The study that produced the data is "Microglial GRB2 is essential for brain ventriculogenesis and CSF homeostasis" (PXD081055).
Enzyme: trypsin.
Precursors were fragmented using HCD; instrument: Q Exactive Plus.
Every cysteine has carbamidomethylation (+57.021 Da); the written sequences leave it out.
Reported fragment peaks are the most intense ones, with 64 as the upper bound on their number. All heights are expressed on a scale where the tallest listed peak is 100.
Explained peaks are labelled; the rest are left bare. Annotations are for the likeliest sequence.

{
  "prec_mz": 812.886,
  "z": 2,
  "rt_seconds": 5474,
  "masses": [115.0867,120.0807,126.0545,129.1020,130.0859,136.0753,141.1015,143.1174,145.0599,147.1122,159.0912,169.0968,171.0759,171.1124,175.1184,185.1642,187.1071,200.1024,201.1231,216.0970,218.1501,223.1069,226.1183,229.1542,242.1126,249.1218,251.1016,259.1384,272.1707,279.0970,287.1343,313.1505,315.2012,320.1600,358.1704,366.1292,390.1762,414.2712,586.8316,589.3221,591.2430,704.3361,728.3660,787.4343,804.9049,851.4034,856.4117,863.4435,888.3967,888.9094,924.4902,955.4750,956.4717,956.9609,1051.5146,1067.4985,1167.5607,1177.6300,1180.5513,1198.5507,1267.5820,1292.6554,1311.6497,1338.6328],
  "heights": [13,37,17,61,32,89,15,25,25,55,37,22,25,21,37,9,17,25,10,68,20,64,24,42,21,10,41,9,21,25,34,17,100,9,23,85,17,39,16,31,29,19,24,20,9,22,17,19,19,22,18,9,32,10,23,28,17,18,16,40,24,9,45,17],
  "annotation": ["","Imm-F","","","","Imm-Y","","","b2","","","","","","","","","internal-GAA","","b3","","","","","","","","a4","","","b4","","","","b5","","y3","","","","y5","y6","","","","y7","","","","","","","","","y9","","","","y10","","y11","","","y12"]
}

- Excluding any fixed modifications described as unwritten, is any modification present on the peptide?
  Nope.

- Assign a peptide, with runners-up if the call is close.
  SGAAASESLFISNHAY (confidence 99%)

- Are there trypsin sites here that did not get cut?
  No site was missed.

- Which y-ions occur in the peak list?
  y3, y5, y6, y7, y9, y10, y11 and y12.